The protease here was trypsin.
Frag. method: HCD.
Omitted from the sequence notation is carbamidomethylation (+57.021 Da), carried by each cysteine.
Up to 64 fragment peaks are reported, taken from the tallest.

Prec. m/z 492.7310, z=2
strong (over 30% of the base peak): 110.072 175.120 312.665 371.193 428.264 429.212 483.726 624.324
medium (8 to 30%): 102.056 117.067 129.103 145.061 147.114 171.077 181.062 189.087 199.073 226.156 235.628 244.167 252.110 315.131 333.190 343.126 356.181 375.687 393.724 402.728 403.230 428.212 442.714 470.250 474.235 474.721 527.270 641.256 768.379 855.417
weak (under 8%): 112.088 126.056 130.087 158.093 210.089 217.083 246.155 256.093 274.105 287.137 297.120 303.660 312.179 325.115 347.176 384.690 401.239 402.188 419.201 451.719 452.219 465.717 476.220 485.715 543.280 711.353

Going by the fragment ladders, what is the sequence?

The precursor at m/z 492.7310, charge 2+, has a neutral mass of 983.447 Da.

y ions in order from the C-terminus, measured from water plus a proton (19.018):
y1 175.120: +156.102 = R
y2 246.155: +71.035 = A
y3 333.190: +87.035 = S
y4 470.250: +137.060 = H
y5 527.270: +57.020 = G
y6 624.324: +97.054 = P
y7 711.353: +87.029 = S
y8 768.379: +57.026 = G
y9 855.417: +87.038 = S
MH+ minus the last y ion: 129.04 = E

b ions, from the N-terminus, starting at a proton (1.007):
b2 217.083: +216.076 = possibly D + T, or E + S
b3 274.105: +57.022 = G

The spectrum matches ESGSPGHSAR, whose calculated mass is 983.442 Da.

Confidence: 99%
Peak labels:
mz,ion
102.056,a1
110.072,imm(H)
112.088,imm(R-17)
117.067,internal-SG-28
145.061,internal-SG
158.093,y1-17
175.120,y1
189.087,a2
199.073,b2-18
217.083,b2
246.155,y2
256.093,b3-18
274.105,b3
303.660,y6-18^2+
312.665,y6^2+
333.190,y3
343.126,b4-18
347.176,y7-18^2+
356.181,y7^2+
375.687,y8-18^2+
384.690,y8^2+
419.201,y9-18^2+
428.212,y9^2+
470.250,y4
483.726,precursor-18^2+
527.270,y5
624.324,y6
711.353,y7
768.379,y8
855.417,y9